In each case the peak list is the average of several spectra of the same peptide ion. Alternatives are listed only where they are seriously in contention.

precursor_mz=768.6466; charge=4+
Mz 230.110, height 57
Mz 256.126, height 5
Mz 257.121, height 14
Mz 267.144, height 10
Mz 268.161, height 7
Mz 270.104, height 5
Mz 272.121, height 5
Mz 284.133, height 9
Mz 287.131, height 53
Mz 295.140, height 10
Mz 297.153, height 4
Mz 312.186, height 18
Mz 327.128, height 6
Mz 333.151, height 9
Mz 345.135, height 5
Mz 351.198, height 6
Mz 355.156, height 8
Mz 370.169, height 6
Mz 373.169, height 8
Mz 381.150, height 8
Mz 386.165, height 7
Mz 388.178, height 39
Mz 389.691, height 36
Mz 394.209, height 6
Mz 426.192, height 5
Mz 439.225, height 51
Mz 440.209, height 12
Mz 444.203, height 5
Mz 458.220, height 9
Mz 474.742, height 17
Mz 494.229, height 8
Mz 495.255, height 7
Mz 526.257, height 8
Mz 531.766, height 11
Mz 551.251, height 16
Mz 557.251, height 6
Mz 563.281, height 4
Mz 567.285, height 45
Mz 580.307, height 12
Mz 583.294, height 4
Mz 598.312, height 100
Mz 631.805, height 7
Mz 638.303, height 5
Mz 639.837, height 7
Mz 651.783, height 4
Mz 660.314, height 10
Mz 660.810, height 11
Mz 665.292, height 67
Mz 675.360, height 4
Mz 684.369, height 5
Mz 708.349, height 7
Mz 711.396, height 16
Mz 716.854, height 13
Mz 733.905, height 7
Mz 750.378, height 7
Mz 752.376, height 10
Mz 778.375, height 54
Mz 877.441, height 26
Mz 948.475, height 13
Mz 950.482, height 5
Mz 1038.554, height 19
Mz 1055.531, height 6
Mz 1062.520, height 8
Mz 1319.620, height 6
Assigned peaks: 230.110 y2, 256.126 TGP internal, 257.121 ANA internal, 270.104 y3-NH3, 272.121 AEA internal, 287.131 y3, 312.186 PLT internal, 327.128 DTQ-H2O internal, 333.151 b7(2+), 345.135 DTQ internal, 370.169 y4-H2O, 373.169 AEAT internal, 381.150 b4, 386.165 ANAE internal, 388.178 y4, 389.691 b8(2+), 439.225 b9(2+), 444.203 VDTQ internal, 458.220 DTQI internal, 474.742 b10(2+), 494.229 b5, 531.766 b11(2+), 551.251 b6, 567.285 b12(2+), 580.307 y6-H2O, 598.312 y6, 631.805 b13(2+), 660.314 b14(2+), 660.810 b14(2+) iso1, 665.292 b7, 711.396 y7, 716.854 b15(2+), 750.378 a8, 752.376 b16(2+), 778.375 b8, 877.441 b9, 948.475 b10, 1055.531 y10, 1062.520 b11, 1319.620 b14
Candidate sequences:
* HAGDLGNIVANAEGIAEATIVDTQIPLTGPN (confidence 99%)
Modifications: none | Formula: C132H215N37O47 | Calculated mass: 3070.5571 Da

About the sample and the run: The sample was sourced from Zea mays. Fragmented by CID.